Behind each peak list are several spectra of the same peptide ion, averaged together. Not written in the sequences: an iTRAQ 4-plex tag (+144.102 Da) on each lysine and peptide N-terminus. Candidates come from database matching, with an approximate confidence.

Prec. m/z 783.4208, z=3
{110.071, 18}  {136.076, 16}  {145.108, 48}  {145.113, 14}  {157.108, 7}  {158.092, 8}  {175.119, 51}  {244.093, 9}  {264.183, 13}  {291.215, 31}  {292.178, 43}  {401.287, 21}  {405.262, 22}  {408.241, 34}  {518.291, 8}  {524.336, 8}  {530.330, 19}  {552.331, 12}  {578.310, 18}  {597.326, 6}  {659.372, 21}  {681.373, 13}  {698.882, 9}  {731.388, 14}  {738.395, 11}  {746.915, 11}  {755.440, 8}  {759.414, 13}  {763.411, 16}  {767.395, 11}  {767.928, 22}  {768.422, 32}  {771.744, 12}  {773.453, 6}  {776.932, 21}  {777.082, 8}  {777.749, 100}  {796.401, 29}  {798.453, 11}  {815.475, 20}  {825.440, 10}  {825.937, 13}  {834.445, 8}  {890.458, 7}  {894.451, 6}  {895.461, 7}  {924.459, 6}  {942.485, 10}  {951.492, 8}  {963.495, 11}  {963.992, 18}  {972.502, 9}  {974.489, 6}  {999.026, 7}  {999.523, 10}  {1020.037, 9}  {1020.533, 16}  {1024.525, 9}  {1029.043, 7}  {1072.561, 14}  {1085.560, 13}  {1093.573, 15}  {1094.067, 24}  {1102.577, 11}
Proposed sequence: FIFEDQIRPQDREELLR - 99%
PTMs: only the fixed ones
Elemental formula: C102[13C]3H166N29[15N]O31
Residues the ladder does not order: I7-R8, P9-D11
Peaks accounted for: whole tag = 145.108, y_1-H2O = 157.108, y_1-NH3 = 158.092, y_1 = 175.119, internal-DQ = 244.093, a_1 = 264.183, b_1 = 292.178, y_3 = 401.287, b_2 = 405.262, y_6^2 = 408.241, a_3 = 524.336, y_4 = 530.330, b_3 = 552.331, y_9^2 = 578.310, b_8^2 = 597.326, y_5 = 659.372, b_4 = 681.373, b_11^2 = 767.395, y_12-H2O^2 = 767.928, y_12-NH3^2 = 768.422, y_12^2 = 776.932, precursor-NH3^3 = 777.749, b_5 = 796.401, y_6-NH3 = 798.453, y_6 = 815.475, y_13-H2O^2 = 825.440, y_13-NH3^2 = 825.937, y_13^2 = 834.445, y_14-NH3^2 = 890.458, b_6 = 924.459, y_15-H2O^2 = 963.495, y_15-NH3^2 = 963.992, y_15^2 = 972.502, b_14^2 = 974.489, y_16-H2O^2 = 1020.037, y_16-H2O^2 iso1 = 1020.533, y_16^2 = 1029.043

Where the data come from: The sample is from Plasmodium falciparum. Frag. method: HCD.